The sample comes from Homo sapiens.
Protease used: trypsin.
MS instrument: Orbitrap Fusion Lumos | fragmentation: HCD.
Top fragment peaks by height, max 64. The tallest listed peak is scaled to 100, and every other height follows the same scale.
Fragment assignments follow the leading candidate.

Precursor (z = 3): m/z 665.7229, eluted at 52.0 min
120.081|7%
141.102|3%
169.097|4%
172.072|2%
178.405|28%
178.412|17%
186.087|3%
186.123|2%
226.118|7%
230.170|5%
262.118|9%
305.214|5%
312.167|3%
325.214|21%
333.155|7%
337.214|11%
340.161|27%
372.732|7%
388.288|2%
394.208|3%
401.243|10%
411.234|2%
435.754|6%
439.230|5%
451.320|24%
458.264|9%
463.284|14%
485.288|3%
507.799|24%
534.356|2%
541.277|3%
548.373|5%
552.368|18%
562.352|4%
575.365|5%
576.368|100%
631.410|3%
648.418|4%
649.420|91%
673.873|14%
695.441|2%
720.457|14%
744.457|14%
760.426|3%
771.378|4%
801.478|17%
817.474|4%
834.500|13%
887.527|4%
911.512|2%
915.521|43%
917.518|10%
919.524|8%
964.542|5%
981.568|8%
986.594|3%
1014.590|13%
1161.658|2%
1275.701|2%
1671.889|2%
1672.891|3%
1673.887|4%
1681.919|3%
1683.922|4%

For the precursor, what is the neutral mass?
The calculation (m/z − 1.00728) × 3 returns 1994.147 Da.

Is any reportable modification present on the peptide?
Yes; a TMTpro tag on the N-terminus and a TMTpro tag on K14.

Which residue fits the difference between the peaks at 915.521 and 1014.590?
The gap equals 99.069 and corresponds to valine (V), which has a residue mass of 99.068.

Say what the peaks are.
120.081 Imm-F
141.102 int(PA-CO)
169.097 int(PA)
172.072 int(GN)
186.087 int(NA)
226.118 int(PAG)
262.118 int(FN)
305.214 cleaved tag
325.214 y3++
333.155 int(FNA)
340.161 int(PAGN)
439.230 int(PAGNV)
451.320 y1
463.284 b2
534.356 y2-H2O
548.373 a3
552.368 y2
576.368 b3
631.410 y3-H2O
649.420 y3
720.457 y4
744.457 b5
801.478 b6
817.474 y5-NH3
834.500 y5
887.527 a7
915.521 b7
964.542 y6-NH3
981.568 y6
986.594 a8
1014.590 b8
1161.658 b9
1275.701 b10

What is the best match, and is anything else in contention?
[TMTpro]-SALPAGNVFNAPTK[TMTpro]
Probability correct: 99%
Lower-ranked matches: none

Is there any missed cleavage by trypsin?
No missed sites.

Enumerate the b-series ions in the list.
b2, b3, b5, b6, b7, b8, b9 and b10.